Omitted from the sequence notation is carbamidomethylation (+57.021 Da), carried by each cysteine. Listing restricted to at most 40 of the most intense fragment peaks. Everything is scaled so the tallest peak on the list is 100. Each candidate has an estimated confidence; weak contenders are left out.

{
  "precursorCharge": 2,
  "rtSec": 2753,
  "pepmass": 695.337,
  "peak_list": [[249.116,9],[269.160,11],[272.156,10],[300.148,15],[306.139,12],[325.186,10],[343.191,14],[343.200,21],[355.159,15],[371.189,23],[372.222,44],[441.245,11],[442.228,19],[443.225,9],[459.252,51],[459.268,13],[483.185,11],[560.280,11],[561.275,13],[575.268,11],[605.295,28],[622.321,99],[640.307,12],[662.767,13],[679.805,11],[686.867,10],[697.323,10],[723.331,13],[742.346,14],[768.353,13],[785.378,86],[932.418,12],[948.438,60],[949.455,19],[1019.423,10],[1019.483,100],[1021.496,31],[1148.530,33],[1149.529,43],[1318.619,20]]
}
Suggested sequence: AGLEAYYYSPQK (near certain)
Elemental formula: C65H92N14O20 | Calculated mass: 1388.6612 Da | Share of listed intensity explained: 65% | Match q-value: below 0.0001 | Neutral mass: 1388.659 Da
Explained peaks:
b4: 371.19
y3: 372.22
y4-H2O: 441.25
b5: 442.23
y4: 459.25
b6: 605.30
y5: 622.32
b7: 768.35
y6: 785.38
y7: 948.44
y8: 1019.48
y9: 1148.53
y9 isotope: 1149.53
y11: 1318.62

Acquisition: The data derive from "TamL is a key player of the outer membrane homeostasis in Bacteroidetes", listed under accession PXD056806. Sample species: Flavobacterium johnsoniae. Conditions of this sample: medium: CYE medium. enzyme=trypsin. For these measurements the instrument was timsTOF Pro.